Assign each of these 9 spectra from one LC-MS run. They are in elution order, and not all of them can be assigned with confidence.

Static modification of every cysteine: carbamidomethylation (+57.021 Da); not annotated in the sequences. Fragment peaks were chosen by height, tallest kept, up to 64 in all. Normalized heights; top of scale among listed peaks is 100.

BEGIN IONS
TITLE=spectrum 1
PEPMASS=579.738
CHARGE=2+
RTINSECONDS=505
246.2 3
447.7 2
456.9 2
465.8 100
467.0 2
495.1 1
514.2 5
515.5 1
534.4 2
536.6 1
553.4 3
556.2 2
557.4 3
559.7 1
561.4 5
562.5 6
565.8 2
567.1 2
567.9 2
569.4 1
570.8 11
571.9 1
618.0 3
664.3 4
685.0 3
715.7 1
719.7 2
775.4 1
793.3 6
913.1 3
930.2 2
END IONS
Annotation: 246.2 = y2 | 465.8 = y7 2+ | 514.2 = y8 2+ | 570.8 = parent-H2O 2+ | 664.3 = y5 | 793.3 = y6
Proposed peptide: MPHECEEAR, probability 0.99
Intensity explained: 70%
Taxon: Trichococcus patagoniensis
Order taken from the database: C5-E7, A8-R9

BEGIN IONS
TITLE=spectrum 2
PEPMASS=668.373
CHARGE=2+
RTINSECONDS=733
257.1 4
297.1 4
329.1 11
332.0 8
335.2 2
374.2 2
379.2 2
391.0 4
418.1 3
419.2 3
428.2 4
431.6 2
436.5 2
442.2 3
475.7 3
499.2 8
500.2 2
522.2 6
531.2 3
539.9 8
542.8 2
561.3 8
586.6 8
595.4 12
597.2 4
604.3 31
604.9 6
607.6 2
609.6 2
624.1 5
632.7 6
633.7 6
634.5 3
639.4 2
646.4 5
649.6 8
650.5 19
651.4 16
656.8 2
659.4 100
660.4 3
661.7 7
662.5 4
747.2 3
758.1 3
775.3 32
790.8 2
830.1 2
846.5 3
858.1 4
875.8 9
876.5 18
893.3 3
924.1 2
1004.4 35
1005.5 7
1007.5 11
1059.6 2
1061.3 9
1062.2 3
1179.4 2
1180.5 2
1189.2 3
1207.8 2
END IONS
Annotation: 257.1 = y2-H2O | 329.1 = b3 | 332.0 = y3 | 419.2 = y7 2+ | 428.2 = b4 | 442.2 = y4-H2O | 499.2 = b5 | 500.2 = b5 13C | 561.3 = y5 | 595.4 = b11 2+ | 659.4 = parent-H2O 2+ | 775.3 = b7 | 876.5 = b8 | 1004.4 = b9 | 1005.5 = b9 13C | 1007.5 = y9 | 1061.3 = b10 | 1062.2 = b10 13C
Proposed peptide: RGDVAYITKGQK, probability 0.99
Intensity explained: 55%
Taxon: Trichococcus patagoniensis
Order taken from the database: R1-D3, Y6-I7

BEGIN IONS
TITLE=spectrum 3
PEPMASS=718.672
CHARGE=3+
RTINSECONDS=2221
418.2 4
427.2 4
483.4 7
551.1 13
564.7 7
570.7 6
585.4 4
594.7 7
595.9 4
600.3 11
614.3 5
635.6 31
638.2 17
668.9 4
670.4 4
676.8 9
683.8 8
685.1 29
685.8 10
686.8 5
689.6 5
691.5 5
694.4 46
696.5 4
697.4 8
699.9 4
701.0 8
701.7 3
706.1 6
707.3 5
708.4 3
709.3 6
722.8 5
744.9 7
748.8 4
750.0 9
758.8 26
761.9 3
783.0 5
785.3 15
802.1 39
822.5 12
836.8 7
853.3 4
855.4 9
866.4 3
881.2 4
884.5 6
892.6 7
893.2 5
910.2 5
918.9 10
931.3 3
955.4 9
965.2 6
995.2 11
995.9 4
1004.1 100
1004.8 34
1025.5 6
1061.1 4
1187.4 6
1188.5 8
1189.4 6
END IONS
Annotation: 551.1 = y5 | 564.7 = b10 2+ | 600.3 = b11 2+ | 635.6 = b12 2+ | 638.2 = y6 | 676.8 = b13-NH3 2+ or b13-H2O 2+ | 685.1 = b13 2+ | 750.0 = b14-H2O 2+ | 758.8 = b14 2+ | 785.3 = y7 | 802.1 = b15 2+ | 866.4 = y8-H2O | 884.5 = y8 | 955.4 = y9 | 1004.1 = b19 2+
Proposed peptide: NHSQQFAEDAAAVFSSM[Oxidation]GIK, probability 0.90
Intensity explained: 48%
Taxon: Trichococcus patagoniensis
Order taken from the database: N1-A10, S16-I19

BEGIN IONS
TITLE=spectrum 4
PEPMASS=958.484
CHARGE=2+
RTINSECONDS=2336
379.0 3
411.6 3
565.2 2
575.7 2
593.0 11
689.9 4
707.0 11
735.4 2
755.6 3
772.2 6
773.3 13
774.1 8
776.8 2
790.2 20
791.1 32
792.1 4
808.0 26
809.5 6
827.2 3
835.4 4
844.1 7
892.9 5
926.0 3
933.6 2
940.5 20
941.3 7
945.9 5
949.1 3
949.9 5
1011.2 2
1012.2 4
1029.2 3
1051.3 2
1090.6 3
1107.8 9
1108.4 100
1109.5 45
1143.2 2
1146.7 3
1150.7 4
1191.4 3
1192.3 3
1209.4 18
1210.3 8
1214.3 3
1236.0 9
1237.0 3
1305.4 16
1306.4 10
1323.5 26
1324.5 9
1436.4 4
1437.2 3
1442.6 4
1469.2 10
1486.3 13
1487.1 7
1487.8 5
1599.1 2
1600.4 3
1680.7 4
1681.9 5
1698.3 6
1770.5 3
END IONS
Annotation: 565.2 = a5 | 593.0 = b5 or y5 | 689.9 = b6-NH3 | 707.0 = b6 | 790.2 = b7-H2O | 791.1 = b7-NH3 | 792.1 = b7-NH3 13C | 808.0 = b7 | 827.2 = y7 | 1011.2 = y9 | 1108.4 = y10 | 1109.5 = y10 13C | 1191.4 = y11-H2O | 1209.4 = y11 | 1210.3 = y11 13C | 1305.4 = b12-H2O or y12-H2O | 1323.5 = y12 | 1324.5 = y12 13C | 1436.4 = b13 | 1486.3 = y13 | 1487.1 = y13 13C | 1680.7 = b15-H2O
Proposed peptide: NDSLYNTPPSFSIYVAK, probability 0.99
Intensity explained: 64%
Taxon: Trichococcus patagoniensis
Order taken from the database: N1-L4, P9-S10, F11-I13, Y14-K17

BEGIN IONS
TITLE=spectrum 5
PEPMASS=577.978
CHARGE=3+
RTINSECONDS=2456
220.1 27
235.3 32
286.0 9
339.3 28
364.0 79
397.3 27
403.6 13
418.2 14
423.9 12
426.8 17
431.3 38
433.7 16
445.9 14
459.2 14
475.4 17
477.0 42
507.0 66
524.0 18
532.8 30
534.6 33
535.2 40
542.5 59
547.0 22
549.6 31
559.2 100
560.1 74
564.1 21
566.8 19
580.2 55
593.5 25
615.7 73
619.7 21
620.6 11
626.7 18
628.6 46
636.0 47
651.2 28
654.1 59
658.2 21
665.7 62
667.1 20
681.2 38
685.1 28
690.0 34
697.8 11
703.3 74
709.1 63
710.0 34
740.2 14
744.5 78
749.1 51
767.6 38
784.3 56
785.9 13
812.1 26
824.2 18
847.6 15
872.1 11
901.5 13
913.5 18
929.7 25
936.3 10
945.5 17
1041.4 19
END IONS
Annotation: 364.0 = b3 | 459.2 = b8 2+ or b4-H2O | 477.0 = b4 | 580.2 = y10 2+ or b10 2+ | 628.6 = y11 2+ | 636.0 = b11 2+ | 685.1 = y12 2+ or y6-NH3 | 749.1 = y13 2+ | 784.3 = b14-H2O 2+
Proposed peptide: AYELPVDEIQLNSIK, probability 0.80

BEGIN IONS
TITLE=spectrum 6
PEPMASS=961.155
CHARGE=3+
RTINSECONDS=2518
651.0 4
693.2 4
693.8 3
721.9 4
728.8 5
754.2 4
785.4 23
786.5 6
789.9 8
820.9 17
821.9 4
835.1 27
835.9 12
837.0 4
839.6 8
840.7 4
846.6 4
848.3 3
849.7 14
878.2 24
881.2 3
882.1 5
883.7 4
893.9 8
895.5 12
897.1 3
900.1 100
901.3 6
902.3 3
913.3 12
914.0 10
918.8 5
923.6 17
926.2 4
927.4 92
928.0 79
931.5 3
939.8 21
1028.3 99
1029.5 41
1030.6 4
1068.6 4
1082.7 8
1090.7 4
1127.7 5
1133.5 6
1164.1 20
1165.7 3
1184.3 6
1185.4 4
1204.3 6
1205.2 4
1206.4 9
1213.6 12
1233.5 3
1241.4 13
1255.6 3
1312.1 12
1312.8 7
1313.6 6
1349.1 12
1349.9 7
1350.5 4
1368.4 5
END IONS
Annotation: 785.4 = b14 2+ | 789.9 = y15 2+ | 820.9 = b15 2+ | 839.6 = y16 2+ | 849.7 = b16 2+ | 878.2 = b17 2+ | 897.1 = y17 2+ | 900.1 = y25 3+ | 923.6 = y26 3+ | 927.4 = b18 2+ | 931.5 = y8 | 1028.3 = y9 | 1029.5 = y9 13C | 1082.7 = y20 2+ | 1127.7 = y10 | 1133.5 = b22 2+ | 1164.1 = y21 2+ | 1213.6 = y22 2+ | 1241.4 = y12 | 1312.1 = b25 2+ | 1312.8 = y13 | 1313.6 = y13 13C | 1349.1 = y25 2+
Proposed peptide: IAPSSVYSM[Oxidation]HDVHEAGGVPAIMNELIK, probability 0.99
Intensity explained: 63%
Taxon: Trichococcus patagoniensis
Order taken from the database: P3-S5, S8-H10, H13-E14, A20-M22, N23-L25, I26-K27

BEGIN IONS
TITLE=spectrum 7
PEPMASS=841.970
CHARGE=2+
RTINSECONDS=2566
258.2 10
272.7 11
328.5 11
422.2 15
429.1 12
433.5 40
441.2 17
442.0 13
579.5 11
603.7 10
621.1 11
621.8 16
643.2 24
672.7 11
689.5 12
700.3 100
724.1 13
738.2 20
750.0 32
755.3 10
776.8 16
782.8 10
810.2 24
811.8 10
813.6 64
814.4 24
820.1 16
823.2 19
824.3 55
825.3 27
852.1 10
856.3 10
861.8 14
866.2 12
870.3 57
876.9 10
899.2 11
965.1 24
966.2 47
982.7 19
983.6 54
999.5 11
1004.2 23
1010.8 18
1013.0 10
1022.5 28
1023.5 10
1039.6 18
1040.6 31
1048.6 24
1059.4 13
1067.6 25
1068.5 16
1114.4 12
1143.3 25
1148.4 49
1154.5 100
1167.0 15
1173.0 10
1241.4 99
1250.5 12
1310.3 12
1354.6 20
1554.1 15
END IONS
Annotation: 643.2 = y6 | 700.3 = y7 | 813.6 = y8 | 814.4 = y8 13C | 870.3 = b8 | 983.6 = b9 | 1022.5 = b10-H2O | 1023.5 = b10-H2O 13C | 1040.6 = b10 | 1154.5 = y11 | 1241.4 = y12 | 1250.5 = b12 | 1354.6 = y13
Proposed peptide: TNLISPMIIGPIGNSR, probability 0.90
Intensity explained: 41%
Taxon: Trichococcus patagoniensis
Order taken from the database: T1-L3, P6-I8, P11-I12, G13-R16

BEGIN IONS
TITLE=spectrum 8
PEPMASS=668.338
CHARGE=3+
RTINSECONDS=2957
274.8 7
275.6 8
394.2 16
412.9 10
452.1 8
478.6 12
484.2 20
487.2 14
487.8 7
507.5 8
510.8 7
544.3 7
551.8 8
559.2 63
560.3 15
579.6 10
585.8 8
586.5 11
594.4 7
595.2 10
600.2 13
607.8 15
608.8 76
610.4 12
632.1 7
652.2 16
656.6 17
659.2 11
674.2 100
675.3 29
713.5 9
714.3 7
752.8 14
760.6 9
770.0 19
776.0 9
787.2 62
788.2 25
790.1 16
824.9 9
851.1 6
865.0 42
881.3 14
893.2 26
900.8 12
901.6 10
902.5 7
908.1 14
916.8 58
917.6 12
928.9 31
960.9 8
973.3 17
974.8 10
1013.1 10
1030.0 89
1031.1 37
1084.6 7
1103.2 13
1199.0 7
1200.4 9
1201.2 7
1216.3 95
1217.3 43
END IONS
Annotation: 274.8 = y3 | 394.2 = y8 2+ | 484.2 = b5 or y5-H2O | 487.2 = y9 2+ | 551.8 = y10 2+ | 559.2 = y6 | 560.3 = y6 13C | 608.8 = b11 2+ | 652.2 = b7-NH3 | 674.2 = y7 | 675.3 = y7 13C | 760.6 = y14 2+ | 787.2 = y8 | 788.2 = y8 13C | 824.9 = y15 2+ | 865.0 = b16 2+ | 881.3 = y16 2+ | 893.2 = b17 2+ | 916.8 = y17 2+ | 928.9 = b18 2+ | 973.3 = y9 | 1216.3 = b11 | 1217.3 = b11 13C
Proposed peptide: AVALENATMEWIDGNLGAK, probability 0.99
Intensity explained: 61%
Taxon: Trichococcus patagoniensis
Order taken from the database: A1-V2, N6-M9, G14-L16

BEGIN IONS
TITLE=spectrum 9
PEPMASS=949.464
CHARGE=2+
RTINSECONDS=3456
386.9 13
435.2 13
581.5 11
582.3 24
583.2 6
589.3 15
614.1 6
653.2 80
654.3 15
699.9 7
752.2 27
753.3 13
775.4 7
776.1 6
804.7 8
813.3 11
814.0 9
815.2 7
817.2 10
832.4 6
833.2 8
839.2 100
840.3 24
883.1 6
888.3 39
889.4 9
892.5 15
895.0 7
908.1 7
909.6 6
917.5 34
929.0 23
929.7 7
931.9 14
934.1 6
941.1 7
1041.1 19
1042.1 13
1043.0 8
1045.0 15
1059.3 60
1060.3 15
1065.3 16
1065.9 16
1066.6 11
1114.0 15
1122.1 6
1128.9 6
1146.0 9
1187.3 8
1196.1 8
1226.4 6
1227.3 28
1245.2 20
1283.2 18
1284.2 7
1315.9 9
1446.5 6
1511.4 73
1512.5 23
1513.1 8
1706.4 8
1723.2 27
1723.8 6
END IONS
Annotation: 386.9 = b4 | 435.2 = y3 | 582.3 = y4 | 583.2 = y4 13C | 653.2 = y5 | 654.3 = y5 13C | 752.2 = y6 | 753.3 = y6 13C | 813.3 = y14 2+ | 833.2 = b8 | 839.2 = y7 | 840.3 = y7 13C | 892.5 = y16 2+ | 934.1 = y8-H2O | 1059.3 = b10 | 1060.3 = b10 13C | 1065.3 = y9 | 1227.3 = b12-H2O | 1245.2 = b12 | 1446.5 = b14-NH3 | 1511.4 = y13 | 1512.5 = y13 13C | 1706.4 = b16-NH3 | 1723.8 = b16
Proposed peptide: NSANPMSMILSVAM[Oxidation]M[Oxidation]LR, probability 0.99
Intensity explained: 57%
Taxon: Trichococcus patagoniensis
Order taken from the database: S2-A3, P5-M8, M15-L16

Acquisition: The sample analysed here came from Trichococcus patagoniensis. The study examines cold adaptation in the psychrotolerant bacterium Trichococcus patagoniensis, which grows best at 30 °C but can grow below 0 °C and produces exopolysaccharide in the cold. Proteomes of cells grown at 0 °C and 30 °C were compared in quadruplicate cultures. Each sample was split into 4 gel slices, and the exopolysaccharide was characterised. Recorded for this sample: strain: DSM 18806T; material: cells; treatment: growth at 30 °C; extract: French press lysate, in-gel tryptic digest; fraction: gel slice b. The protease here was trypsin. For these measurements the instrument was LTQ Orbitrap and fragmentation was done by CID. Fragment tolerance: 0.5 m/z.